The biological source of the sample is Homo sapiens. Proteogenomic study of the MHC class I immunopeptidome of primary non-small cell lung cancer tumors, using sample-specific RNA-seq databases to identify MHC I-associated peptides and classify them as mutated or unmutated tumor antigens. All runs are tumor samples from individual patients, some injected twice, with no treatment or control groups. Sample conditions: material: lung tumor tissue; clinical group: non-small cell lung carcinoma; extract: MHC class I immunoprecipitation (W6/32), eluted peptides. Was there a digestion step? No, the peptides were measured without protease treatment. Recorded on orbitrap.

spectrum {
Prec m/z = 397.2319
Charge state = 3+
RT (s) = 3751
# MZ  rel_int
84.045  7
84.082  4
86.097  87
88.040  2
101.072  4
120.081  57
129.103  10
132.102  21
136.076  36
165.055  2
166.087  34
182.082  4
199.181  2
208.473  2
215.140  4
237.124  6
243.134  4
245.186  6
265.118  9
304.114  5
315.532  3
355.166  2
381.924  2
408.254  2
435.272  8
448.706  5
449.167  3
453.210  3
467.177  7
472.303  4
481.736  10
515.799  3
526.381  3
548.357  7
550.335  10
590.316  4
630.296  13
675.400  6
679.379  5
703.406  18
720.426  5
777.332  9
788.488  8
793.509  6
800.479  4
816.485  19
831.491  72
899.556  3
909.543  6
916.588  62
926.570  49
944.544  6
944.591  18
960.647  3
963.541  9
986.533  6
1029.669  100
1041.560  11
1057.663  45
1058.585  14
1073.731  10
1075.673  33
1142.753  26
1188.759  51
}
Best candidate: RRNYIIQNI 95%
Formula: C52H88N18O14
Calculated mass: 1188.6727 Da
Error: +0.9 ppm
Share of listed intensity explained: 24%
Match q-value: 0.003
Protein: Testis-specific Y-encoded-like protein 1 (TSPYL1, Q9H0U9)
Taxon: Homo sapiens
Peak identities: [(84.045, "immonium Q-NH3"), (86.097, "immonium L/I"), (101.072, "immonium Q"), (132.102, "y1"), (136.076, "immonium Y"), (590.316, "b4"), (703.406, "b5"), (788.488, "a6"), (816.485, "b6"), (944.544, "b7"), (1041.560, "b8-NH3"), (1058.585, "b8")]